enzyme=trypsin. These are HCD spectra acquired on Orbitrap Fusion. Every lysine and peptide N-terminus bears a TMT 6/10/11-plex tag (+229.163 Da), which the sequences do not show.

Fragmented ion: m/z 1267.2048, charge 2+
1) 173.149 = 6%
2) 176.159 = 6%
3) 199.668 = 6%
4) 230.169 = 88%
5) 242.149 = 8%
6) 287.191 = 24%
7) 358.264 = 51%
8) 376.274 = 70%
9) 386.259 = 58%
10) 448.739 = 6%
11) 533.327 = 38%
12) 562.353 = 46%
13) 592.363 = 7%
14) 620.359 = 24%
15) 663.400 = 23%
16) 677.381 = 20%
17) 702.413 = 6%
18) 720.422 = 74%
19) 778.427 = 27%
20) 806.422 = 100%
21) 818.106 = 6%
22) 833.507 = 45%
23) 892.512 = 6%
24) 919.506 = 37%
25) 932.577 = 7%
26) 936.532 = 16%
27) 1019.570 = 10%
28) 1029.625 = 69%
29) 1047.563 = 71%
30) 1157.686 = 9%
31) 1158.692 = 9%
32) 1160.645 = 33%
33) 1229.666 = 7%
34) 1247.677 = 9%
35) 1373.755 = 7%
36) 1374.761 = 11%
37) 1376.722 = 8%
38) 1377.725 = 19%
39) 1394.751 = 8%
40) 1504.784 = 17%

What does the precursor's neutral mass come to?
The neutral mass is 2532.395 Da, from (m/z − 1.00728) × 2.

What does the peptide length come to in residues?
19 amino acid residues.

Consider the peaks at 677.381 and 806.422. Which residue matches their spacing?
The distance between the peaks is 129.041, which fits the residue mass of glutamate (E), 129.043.

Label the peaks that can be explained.
m/z 376.274: y1
m/z 562.353: y2
m/z 663.400: y3
m/z 720.422: y4
m/z 833.507: y5
m/z 932.577: y6
m/z 1029.625: y7
m/z 1157.686: y8
m/z 1373.755: y10
m/z 287.191: b1
m/z 386.259: b2
m/z 533.327: b3
m/z 620.359: b4
m/z 677.381: b5
m/z 806.422: b6
m/z 919.506: b7
m/z 1047.563: b8
m/z 1160.645: b9
m/z 1247.677: b10
m/z 1376.722: b11
m/z 1504.784: b12
m/z 702.413: y4-H2O
m/z 1229.666: b10-H2O
m/z 358.264: a2
m/z 592.363: a4
m/z 778.427: a6
m/z 1019.570: a8
m/z 242.149: internal-LQ
m/z 230.169: intact tag
m/z 1158.692: y8+i

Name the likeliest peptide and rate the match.
GVFSGELQLSEQPVLGTWK (confident)

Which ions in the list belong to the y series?
y1, y2, y3, y4, y5, y6, y7, y8 and y10.